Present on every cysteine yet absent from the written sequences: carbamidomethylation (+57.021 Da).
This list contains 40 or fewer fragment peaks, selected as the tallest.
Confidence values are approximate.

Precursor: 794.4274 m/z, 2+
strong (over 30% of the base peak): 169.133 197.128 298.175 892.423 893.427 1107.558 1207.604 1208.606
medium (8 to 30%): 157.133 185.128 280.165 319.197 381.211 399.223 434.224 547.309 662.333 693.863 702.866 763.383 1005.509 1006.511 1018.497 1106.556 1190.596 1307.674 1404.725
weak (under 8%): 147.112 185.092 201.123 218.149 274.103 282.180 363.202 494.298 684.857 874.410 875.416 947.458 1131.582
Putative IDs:
* AIPVTTIETDLDTAK 99%
Mods: none
Cleavages seen: 13 of 14
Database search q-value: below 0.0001
Species: Streptococcus mutans
Precursor neutral mass: 1586.840 Da
Order not shown by the fragments: A1-I2
What each peak is:
| m/z | ion |
|---|---|
| 147.112 | y1 |
| 157.133 | a2 |
| 185.128 | b2 |
| 201.123 | y2-NH3 |
| 218.149 | y2 |
| 280.165 | internal PVT-H2O |
| 282.180 | b3 |
| 298.175 | internal PVT |
| 319.197 | y3 |
| 399.223 | internal PVTT |
| 434.224 | y4 |
| 547.309 | y5 |
| 662.333 | y6 |
| 763.383 | y7 |
| 874.410 | y8-H2O |
| 892.423 | y8 |
| 1005.509 | y9 |
| 1106.556 | y10 |
| 1207.604 | y11 |

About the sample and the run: Sample origin: Streptococcus mutans serotype C. Sample conditions: material: cytoplasmic membrane; medium: Terleckyj defined medium; genotype: wild type. Digestion: trypsin. The data come from Q Exactive HF.